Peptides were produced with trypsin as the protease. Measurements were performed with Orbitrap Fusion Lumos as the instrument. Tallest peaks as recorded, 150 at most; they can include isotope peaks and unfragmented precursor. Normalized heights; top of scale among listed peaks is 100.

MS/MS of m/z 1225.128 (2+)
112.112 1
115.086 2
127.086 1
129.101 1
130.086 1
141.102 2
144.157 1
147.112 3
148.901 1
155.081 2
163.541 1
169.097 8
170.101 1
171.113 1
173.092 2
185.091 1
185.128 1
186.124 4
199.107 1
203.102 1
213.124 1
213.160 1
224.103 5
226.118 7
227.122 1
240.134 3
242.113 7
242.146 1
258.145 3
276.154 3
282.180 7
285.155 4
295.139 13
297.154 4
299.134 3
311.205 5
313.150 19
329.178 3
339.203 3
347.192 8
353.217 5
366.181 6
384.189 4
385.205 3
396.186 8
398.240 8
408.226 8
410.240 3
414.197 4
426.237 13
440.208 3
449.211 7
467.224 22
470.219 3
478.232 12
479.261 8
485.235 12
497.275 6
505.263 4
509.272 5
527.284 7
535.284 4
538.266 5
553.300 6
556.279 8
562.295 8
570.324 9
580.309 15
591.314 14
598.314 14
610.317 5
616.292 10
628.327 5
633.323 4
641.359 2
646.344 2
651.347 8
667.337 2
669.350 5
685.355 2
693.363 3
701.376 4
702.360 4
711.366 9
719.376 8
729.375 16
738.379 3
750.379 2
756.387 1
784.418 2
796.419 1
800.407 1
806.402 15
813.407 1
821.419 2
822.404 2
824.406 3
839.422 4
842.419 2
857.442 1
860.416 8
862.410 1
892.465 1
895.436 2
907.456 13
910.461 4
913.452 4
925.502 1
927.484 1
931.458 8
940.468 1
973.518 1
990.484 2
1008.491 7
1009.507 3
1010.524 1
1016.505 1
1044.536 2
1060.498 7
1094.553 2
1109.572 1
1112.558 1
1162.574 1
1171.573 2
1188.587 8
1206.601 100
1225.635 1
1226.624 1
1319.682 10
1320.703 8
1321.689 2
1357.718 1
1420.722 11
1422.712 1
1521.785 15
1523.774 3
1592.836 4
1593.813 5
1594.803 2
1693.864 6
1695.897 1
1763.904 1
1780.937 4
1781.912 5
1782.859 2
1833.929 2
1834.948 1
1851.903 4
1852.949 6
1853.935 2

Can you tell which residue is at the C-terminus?
Lysine, symbol K.

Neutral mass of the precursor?
2448.241 Da, from (m/z − 1.00728) × 2.

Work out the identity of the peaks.
y1 +K at 147.112; y2 +E at 276.154; y3 +A at 347.192; y4 +M at 478.232; y5 +L at 591.314; y6 +Q at 719.376; y7 +S at 806.402; y8 +T at 907.456; y9 +T at 1008.491; y11 +PT at 1206.601; y12 +L at 1319.682; y13 +T at 1420.722; y14 +T at 1521.785; y15 +A at 1592.836; y16 +T at 1693.864; y18 +AS at 1851.903; b2 +AT at 173.092; b5 +SGP at 414.197; b6 +A at 485.235; b7 +I at 598.314; b8 +A at 669.350; b9 +S at 756.387; b10 +T at 857.442; y1-H2O at 129.101; y1-NH3 at 130.086; y2-H2O at 258.145; y3-H2O at 329.178; y6-H2O at 701.376; y6-NH3 at 702.360; y9-H2O at 990.484; y11-H2O at 1188.587; y18-H2O at 1833.929; y20-H2O²⁺ at 1009.507; b2-H2O at 155.081; b3-H2O at 242.113; b4-H2O at 299.134; b5-H2O at 396.186; b6-H2O at 467.224; b7-H2O at 580.309; b8-H2O at 651.347; b9-H2O at 738.379; b10-H2O at 839.422; b11-H2O at 910.461; b13-H2O at 1112.558; a7 at 570.324; a8 at 641.359; PA-CO internal at 141.102; PA internal at 169.097; PT-CO internal at 171.113; TT-H2O internal at 185.091; AI internal at 185.128; PT internal at 199.107; TT internal at 203.102; GPA internal at 226.118; PAI internal at 282.180; SGPA internal at 313.150; GPAI internal at 339.203; PAIA internal at 353.217; PTTTSQ internal at 616.292; PA internal M+1 at 170.101; GPA internal M+1 at 227.122

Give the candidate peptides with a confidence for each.
ATSGPAIASTATTLPTTTSQLMAEK
Confidence: 0.99